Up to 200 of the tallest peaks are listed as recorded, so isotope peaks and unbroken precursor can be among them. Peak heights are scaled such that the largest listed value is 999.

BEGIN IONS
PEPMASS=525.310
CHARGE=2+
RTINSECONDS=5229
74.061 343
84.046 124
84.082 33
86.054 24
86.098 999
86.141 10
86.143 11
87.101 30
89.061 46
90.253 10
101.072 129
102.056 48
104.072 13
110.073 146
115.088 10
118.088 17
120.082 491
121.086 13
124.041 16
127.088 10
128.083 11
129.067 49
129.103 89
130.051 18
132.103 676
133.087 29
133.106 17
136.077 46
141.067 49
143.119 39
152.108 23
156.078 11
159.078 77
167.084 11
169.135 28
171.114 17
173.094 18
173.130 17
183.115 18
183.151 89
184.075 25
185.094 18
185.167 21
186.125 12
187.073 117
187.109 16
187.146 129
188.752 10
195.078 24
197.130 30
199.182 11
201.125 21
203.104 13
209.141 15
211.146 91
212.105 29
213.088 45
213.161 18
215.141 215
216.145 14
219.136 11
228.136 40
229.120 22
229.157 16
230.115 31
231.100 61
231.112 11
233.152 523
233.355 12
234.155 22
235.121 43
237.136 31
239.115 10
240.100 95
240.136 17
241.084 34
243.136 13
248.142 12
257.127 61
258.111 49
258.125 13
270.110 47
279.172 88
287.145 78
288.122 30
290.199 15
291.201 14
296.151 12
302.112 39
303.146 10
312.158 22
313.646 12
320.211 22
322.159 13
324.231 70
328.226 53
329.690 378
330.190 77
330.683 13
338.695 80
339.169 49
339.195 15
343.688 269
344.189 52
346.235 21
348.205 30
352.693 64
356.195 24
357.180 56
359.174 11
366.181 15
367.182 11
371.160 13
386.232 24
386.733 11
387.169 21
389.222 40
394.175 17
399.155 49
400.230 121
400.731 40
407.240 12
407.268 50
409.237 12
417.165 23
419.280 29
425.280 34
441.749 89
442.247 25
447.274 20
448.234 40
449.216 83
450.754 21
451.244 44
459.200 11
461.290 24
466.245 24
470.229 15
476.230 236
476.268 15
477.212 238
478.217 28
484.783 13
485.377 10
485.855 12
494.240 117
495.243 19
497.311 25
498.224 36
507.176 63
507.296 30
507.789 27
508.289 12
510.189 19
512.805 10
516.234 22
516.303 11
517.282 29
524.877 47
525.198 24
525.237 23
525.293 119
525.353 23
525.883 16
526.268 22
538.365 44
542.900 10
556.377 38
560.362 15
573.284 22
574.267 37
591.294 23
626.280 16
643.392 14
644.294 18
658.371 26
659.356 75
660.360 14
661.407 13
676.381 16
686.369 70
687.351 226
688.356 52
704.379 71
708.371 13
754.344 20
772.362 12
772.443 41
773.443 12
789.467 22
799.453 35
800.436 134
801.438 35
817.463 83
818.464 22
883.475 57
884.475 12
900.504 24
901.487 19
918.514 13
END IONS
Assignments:
y(1)	132.103
y(2)	233.152
y(3)	346.235
y(5)	556.377
b(2)	258.111
b(3)	357.180
b(4)	494.240
b(5)	591.294
b(5)++	296.151
b(6)	704.379
b(6)++	352.693
b(7)	817.463
b(7)++	409.237
b(8)	918.514
y(2)-H2O	215.141
y(3)-H2O	328.226
y(5)-H2O	538.365
b(2)-H2O	240.100
b(2)-NH3	241.084
b(3)-H2O	339.169
b(4)-H2O	476.230
b(4)-NH3	477.212
b(5)-H2O	573.284
b(5)-NH3	574.267
b(5)-H2O++	287.145
b(6)-H2O	686.369
b(6)-NH3	687.351
b(6)-H2O++	343.688
b(7)-H2O	799.453
b(7)-NH3	800.436
b(7)-H2O++	400.230
b(8)-H2O	900.504
b(8)-NH3	901.487
b(8)-H2O++	450.754
b(8)-NH3++	451.244
a(1)	101.072
a(2)	230.115
a(4)	466.245
a(6)	676.381
a(7)	789.467
prec-H2O++	516.303
int. PL-CO	183.151
int. EV-CO	201.125
int. VH-CO	209.141
int. PL	211.146
int. EV	229.120
int. HP	235.121
int. VH	237.136
int. PLL	324.231
int. HPL	348.205
int. EVH	366.181
int. PLLT	425.280
int. VHPL	447.274
int. HPLL	461.290
imm T	74.061
imm E-H2O	84.046
imm L/I	86.098
imm E	102.056
imm H	110.073
imm L/I 13C	87.101
y(1) 13C	133.106
y(2)-H2O 13C	216.145
y(2) 13C	234.155
b(6)-H2O++ 13C	344.189
b(7)-H2O++ 13C	400.731
b(4)-NH3 13C	478.217
b(4) 13C	495.243
b(6)-NH3 13C	688.356
b(7)-NH3 13C	801.438
b(7) 13C	818.464
Best hit: QEVHPLLTL (0.99)
Formula: C48H80N12O14
Matched intensity: 59%
Protein: MAU2 chromatid cohesion factor homolog (MAU2, Q9Y6X3)
Protein positions: 202-210
Taxon: Homo sapiens

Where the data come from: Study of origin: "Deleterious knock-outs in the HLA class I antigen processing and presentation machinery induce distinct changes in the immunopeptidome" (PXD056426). Sampled organism(s): Homo sapiens. Sample details: strain: HAP1; material: cultured cells; extract: HLA class I immunopeptides (W6/32 immunoprecipitation). The experiment did not involve protease digestion of the sample. Setup: Q Exactive HF, HCD.